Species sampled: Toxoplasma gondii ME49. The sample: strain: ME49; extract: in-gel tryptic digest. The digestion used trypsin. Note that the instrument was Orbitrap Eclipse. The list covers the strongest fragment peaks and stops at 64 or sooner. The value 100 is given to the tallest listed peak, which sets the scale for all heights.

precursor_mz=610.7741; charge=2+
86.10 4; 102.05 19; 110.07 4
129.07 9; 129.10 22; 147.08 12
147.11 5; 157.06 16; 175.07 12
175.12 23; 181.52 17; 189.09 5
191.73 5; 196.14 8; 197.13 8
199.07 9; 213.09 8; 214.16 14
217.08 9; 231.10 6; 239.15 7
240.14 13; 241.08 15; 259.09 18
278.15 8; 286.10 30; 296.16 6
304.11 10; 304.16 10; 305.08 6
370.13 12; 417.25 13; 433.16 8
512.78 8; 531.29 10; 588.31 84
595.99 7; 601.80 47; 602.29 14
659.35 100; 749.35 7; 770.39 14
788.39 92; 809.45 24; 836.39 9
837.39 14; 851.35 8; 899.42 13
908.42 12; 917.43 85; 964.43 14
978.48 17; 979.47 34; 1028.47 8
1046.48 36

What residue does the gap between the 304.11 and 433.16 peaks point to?
Taking the difference yields 129.05, in agreement with glutamate (E), residue mass 129.04.

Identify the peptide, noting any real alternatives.
#1 SSEEEAGNLER (0.99)

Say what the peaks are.
86.10 is immonium L/I, 102.05 is immonium E, 129.07 is int AG, 147.08 is a2+, 157.06 is b2-H2O+, 175.07 is b2+, 175.12 is y1+, 189.09 is int SE-CO, 199.07 is int SE-H2O, 217.08 is int SE, 231.10 is int EE-CO, 241.08 is int EE-H2O, 259.09 is int EE, 286.10 is b3-H2O+, 304.11 is b3+, 304.16 is y2+, 417.25 is y3+, 433.16 is b4+, 531.29 is y4+, 588.31 is y5+, 659.35 is y6+, 770.39 is y7-H2O+, 788.39 is y7+, 899.42 is y8-H2O+, 917.43 is y8+, 1028.47 is y9-H2O+, 1046.48 is y9+

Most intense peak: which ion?
m/z 659.35 is y6+: the last 6 residues (AGNLER), charge 1+.